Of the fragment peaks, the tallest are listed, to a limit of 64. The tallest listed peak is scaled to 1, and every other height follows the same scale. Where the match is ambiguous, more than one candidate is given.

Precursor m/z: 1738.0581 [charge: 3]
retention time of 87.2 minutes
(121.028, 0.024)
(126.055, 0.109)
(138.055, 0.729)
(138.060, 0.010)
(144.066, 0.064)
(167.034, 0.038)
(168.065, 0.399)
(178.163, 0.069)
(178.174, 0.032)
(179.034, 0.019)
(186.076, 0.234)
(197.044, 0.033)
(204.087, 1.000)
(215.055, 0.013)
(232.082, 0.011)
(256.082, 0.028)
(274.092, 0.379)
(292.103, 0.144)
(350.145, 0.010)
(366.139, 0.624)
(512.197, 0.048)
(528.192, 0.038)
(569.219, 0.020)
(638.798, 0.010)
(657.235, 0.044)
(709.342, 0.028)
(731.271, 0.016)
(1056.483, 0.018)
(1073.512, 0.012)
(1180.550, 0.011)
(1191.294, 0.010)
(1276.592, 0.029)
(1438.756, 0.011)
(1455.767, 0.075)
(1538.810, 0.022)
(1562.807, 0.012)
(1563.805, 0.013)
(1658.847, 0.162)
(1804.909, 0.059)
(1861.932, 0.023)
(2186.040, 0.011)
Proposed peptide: unidentified
Measured neutral mass: 5211.152 Da

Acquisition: Experimental condition: organism: Mus musculus; material: brain; treatment: untreated; extract: C18 desalting, MAX then HILIC glycopeptide enrichment. Proteins were digested with trypsin. Fragmentation: HCD; instrument: Orbitrap Fusion Lumos.